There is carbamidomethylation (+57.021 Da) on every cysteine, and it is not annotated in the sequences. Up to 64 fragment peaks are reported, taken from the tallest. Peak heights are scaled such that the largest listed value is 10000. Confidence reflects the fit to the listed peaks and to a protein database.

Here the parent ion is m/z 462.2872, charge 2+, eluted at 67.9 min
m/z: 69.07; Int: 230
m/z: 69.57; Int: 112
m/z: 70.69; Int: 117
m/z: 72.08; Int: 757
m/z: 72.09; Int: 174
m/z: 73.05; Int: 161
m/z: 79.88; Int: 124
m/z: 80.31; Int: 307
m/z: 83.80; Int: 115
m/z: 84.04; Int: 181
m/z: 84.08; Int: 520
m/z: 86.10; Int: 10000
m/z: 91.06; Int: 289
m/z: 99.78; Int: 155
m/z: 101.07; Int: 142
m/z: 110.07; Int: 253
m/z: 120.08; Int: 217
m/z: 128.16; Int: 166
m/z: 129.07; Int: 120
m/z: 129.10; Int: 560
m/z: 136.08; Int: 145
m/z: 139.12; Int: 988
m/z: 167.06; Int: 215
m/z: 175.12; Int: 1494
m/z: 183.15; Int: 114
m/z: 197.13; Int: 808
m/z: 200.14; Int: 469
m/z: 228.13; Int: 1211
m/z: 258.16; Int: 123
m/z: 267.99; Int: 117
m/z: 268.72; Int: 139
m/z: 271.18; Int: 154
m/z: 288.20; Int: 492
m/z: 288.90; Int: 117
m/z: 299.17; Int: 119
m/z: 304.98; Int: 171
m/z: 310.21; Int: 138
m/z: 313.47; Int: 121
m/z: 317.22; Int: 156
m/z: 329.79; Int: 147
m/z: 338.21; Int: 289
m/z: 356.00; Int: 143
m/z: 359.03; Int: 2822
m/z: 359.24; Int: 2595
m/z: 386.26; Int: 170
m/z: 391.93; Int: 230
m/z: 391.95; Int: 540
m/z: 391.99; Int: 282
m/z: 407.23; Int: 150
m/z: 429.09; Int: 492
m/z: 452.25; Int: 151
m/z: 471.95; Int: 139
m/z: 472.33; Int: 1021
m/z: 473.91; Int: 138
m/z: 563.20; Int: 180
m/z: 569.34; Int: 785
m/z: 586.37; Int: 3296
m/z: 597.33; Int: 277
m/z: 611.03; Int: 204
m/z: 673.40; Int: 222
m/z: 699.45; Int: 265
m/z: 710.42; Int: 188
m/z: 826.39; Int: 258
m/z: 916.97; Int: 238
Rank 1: (-17.03)-QIINIAIR (confidence 0.99)
Theoretical neutral mass: 922.5600 Da | Precursor mass error: -0.2 ppm | Matched intensity: 63% | Cleavages seen: 6 of 7 | Precursor neutral mass: 922.560 Da
Identified fragments: 84.04: a1 | 86.10: imm. L/I | 101.07: imm. Q | 175.12: y1 | 197.13: a2 | 200.14: int(IN-CO) | 228.13: int(IN) | 271.18: y2-NH3 | 288.20: y2 | 299.17: int(NIA) | 310.21: a3 | 338.21: b3 | 359.24: y3 | 452.25: b4 | 472.33: y4 | 569.34: y5-NH3 | 586.37: y5 | 699.45: y6

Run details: The sample material stems from Schistosoma mansoni. Recorded for this sample: material: esophageal fragment; time: adult, 45 days after mouse infection. Protease used: trypsin.